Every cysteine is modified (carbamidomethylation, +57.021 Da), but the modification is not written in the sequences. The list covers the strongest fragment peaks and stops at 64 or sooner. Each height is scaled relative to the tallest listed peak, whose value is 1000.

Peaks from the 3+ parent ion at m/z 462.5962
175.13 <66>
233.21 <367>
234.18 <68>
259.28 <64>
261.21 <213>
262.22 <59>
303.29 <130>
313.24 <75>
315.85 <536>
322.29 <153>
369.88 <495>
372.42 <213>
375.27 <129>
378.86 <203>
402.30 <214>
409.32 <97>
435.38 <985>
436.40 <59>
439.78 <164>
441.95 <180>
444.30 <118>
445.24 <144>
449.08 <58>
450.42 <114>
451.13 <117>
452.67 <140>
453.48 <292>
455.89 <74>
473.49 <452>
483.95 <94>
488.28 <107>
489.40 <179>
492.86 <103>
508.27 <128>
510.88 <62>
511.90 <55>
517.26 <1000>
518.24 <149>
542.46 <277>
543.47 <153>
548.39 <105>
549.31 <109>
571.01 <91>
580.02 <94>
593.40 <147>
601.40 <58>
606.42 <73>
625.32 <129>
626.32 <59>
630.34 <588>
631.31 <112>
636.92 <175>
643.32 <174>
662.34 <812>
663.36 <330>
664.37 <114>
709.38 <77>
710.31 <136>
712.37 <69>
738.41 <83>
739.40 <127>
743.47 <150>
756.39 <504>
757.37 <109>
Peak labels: y(1) 175.13 | y(4)^2+ 259.28 | y(2) 303.29 | b(6)-H2O^2+ 313.24 | y(5)^2+ 315.85 | b(6)^2+ 322.29 | b(7)-H2O^2+ 369.88 | y(6)^2+ 372.42 | b(7)^2+ 378.86 | y(3) 402.30 | b(8)^2+ 435.38 | y(8)^2+ 473.49 | b(9)-H2O^2+ 483.95 | b(9)^2+ 492.86 | y(4) 517.26 | y(4) M+1 518.24 | b(10)^2+ 542.46 | y(10)^2+ 580.02 | b(11)^2+ 606.42 | b(6)-H2O 625.32 | y(5) 630.34 | y(5) M+1 631.31 | y(11)^2+ 636.92 | b(6) 643.32 | b(7)-H2O 738.41 | y(6) 743.47 | b(7) 756.39 | b(7) M+1 757.37
Peptide: LNVNTTLIDVQR
Estimated probability: 99%
Alternatives: -
Modifications: none
Mass error: -0.5 ppm
Cleavages seen: 9 of 11
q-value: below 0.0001
Observed mass: 1384.767 Da
Stretches of unproven order: V3-N4

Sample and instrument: Sample source (organism): Magallana gigas. Digestion was done with trypsin. Fragments were measured at unit resolution, so match them within 0.5 m/z.